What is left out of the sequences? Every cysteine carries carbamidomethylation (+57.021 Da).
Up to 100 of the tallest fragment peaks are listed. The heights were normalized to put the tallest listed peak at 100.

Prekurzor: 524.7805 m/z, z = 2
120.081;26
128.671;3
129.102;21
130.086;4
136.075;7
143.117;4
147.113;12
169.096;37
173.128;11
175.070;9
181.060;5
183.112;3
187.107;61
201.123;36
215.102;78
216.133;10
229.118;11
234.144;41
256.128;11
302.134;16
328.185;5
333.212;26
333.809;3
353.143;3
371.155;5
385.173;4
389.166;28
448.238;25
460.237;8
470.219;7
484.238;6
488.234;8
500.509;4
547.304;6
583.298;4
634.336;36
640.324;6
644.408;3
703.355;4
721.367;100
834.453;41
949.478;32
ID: no peptide assigned

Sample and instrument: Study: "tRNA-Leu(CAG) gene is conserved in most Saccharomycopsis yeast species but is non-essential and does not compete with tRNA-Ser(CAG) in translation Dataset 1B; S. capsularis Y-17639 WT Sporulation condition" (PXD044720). The sample originates from Saccharomycopsis capsularis. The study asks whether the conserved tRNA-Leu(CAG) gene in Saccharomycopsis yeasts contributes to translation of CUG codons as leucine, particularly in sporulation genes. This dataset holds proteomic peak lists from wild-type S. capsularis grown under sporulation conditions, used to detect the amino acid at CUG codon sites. The proteins had been digested by trypsin. Measured on Q Exactive. These are deconvoluted peaks, so an ion of higher charge, the precursor included, can appear at its 1+ m/z.